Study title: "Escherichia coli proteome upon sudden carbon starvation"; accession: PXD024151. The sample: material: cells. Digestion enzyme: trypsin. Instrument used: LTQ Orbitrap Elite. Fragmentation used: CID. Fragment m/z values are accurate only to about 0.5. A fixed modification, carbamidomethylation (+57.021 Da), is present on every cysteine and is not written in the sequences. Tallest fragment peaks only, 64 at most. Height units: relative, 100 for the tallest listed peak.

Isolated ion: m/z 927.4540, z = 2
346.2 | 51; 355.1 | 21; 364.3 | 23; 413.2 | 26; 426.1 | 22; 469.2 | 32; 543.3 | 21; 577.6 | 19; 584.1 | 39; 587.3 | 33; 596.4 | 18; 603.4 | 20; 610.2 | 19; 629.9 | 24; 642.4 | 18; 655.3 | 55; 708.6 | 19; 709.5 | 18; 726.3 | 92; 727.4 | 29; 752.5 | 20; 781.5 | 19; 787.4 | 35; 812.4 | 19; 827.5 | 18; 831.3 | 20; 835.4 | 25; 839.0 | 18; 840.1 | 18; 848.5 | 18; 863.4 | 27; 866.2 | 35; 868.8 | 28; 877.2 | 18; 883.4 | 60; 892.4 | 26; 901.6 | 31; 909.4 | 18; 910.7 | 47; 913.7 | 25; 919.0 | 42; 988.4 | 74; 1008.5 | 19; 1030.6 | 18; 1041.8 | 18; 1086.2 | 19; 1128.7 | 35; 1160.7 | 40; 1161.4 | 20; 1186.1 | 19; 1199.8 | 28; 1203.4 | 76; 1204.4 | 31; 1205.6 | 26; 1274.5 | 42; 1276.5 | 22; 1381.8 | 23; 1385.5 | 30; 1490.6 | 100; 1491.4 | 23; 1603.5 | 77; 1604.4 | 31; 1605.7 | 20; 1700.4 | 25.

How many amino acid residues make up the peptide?
The peptide has 16 residues.

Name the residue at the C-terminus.
Arginine [R].

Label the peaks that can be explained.
469.2 y3+; 584.1 y4+; 655.3 y5+; 726.3 y6+; 988.4 y8+; 1203.4 y10+; 1274.5 y11+; 1490.6 y13+; 1603.5 y14+; 364.3 b3+; 752.5 b7+; 866.2 b8+; 1128.7 b10+; 346.2 b3-H2O+; 848.5 b8-H2O+; 1385.5 b13+ or y12-H2O+; 727.4 y6+ isotope; 1204.4 y10+ isotope; 1604.4 y14+ isotope

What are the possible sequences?
HLISEATNYVAADYMR - 0.99

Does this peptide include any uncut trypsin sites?
There are none.

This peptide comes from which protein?
Chromosome partition protein MukB (mukB, Q8XDG0), residues 261 to 276.